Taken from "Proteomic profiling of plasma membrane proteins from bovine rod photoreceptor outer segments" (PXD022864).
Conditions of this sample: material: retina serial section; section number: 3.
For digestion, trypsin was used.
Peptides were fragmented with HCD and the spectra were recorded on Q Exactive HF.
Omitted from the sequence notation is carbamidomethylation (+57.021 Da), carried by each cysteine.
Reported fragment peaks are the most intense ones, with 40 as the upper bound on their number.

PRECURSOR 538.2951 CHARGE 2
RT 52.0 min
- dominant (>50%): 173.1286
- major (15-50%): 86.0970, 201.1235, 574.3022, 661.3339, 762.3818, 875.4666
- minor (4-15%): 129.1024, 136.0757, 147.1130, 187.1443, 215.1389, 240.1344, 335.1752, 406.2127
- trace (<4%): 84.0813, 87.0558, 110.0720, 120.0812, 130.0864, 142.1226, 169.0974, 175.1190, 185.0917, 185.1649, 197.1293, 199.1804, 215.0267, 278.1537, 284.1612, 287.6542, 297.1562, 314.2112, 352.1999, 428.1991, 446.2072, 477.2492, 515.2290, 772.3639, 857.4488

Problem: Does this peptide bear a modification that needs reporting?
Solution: No modifications to list.

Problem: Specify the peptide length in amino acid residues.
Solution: The peptide has 11 residues.

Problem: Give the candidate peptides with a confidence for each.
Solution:
  SLLTSPAAGMK	confident

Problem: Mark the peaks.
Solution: 84.0813 = K-NH3 immonium, 86.0970 = L/I immonium, 129.1024 = y1-H2O, 130.0864 = y1-NH3, 147.1130 = y1, 169.0974 = int(PA), 173.1286 = a2, 185.0917 = int(SP), 187.1443 = int(LT-CO), 197.1293 = int(LT-H2O), 201.1235 = b2, 215.1389 = int(LT), 240.1344 = int(PAA), 278.1537 = y2, 287.6542 = y6²⁺, 297.1562 = int(PAAG), 314.2112 = b3, 335.1752 = y3, 406.2127 = y4, 428.1991 = int(PAAGM), 477.2492 = y5, 574.3022 = y6, 661.3339 = y7, 762.3818 = y8, 857.4488 = y9-H2O, 875.4666 = y9

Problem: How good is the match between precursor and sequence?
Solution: Calculation gives m/z 538.2944, hence an error of +1.2 ppm.